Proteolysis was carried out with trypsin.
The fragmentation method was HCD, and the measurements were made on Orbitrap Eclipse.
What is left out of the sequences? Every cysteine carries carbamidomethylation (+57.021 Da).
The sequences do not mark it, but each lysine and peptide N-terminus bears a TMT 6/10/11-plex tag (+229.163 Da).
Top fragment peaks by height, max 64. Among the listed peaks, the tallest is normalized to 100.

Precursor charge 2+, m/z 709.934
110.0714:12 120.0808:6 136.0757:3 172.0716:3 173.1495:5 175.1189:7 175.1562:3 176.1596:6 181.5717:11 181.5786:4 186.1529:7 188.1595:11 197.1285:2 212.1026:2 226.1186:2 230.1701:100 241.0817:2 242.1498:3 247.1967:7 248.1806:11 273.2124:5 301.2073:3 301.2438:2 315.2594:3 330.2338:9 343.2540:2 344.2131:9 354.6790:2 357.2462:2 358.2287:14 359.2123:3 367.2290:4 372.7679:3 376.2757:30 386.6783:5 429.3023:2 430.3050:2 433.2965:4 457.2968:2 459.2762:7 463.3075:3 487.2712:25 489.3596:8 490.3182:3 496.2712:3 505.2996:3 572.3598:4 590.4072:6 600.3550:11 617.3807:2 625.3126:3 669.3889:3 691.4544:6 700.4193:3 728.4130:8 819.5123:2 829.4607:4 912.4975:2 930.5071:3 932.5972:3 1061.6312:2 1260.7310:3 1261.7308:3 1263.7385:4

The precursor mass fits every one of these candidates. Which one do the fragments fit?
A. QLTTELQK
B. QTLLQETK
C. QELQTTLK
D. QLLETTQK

C. Matched b and y fragment ions: 4 for A, 5 for B, 13 for C and 3 for D.

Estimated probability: 0.99
Interpreted peaks: 230.1701 is intact tag, 376.2757 is y1, 487.2712 is b2, 358.2287 is b1, 600.3550 is b3, 330.2338 is a1, 728.4130 is b4, 489.3596 is y2, 459.2762 is a2, 691.4544 is y4, 590.4072 is y3, 829.4607 is b5, 572.3598 is a3, 700.4193 is a4, 932.5972 is y6, 930.5071 is b6, 912.4975 is b6-H2O, 819.5123 is y5, 1061.6312 is y7